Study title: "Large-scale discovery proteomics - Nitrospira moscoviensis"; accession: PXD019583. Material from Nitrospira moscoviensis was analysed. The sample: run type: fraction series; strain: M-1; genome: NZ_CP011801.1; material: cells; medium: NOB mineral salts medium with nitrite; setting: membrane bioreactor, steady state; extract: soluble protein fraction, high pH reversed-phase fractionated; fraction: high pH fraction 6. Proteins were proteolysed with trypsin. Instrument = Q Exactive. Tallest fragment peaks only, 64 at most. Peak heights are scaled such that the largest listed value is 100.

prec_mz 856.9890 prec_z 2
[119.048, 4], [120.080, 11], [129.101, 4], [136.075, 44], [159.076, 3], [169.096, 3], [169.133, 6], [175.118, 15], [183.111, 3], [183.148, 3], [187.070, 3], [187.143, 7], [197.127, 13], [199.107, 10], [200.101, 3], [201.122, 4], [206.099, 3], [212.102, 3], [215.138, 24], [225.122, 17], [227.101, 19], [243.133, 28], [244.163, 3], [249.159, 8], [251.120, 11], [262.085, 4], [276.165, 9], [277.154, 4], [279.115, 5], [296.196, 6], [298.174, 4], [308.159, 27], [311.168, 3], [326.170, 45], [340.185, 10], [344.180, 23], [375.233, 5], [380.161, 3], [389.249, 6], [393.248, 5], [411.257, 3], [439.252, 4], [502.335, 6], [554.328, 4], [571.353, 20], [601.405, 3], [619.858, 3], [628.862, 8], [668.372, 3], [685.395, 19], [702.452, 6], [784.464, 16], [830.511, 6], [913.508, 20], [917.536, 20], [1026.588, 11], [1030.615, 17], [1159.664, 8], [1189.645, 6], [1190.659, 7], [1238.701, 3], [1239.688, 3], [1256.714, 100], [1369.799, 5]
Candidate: ELTLPELSQTVILTR
Probability correct: 0.99
Mods: none | Theoretical neutral mass: 1711.9720 Da | Cleavages seen: 13 of 14 | Protein: Precorrin-4 C(11)-methyltransferase (cobM, A0A0K2GAQ3) | Measured neutral mass: 1711.963 Da | Order not fixed by the main ion series: E1-L2
Labelled peaks:
- 175.12: y1+
- 183.11: internal LS-H2O
- 199.11: internal PE-CO
- 201.12: internal LS
- 215.14: a2+
- 225.12: b2-H2O+
- 227.10: internal PE
- 243.13: b2+
- 276.17: y2+
- 326.17: b3-H2O+
- 340.19: internal LPE
- 344.18: b3+
- 389.25: y3+
- 439.25: b4-H2O+
- 502.34: y4+
- 601.41: y5+
- 619.86: y11-H2O++
- 628.86: y11++
- 685.40: y12++
- 702.45: y6+
- 830.51: y7+
- 917.54: y8+
- 1030.62: y9+
- 1159.66: y10+
- 1238.70: y11-H2O+
- 1239.69: y11-NH3+
- 1256.71: y11+
- 1369.80: y12+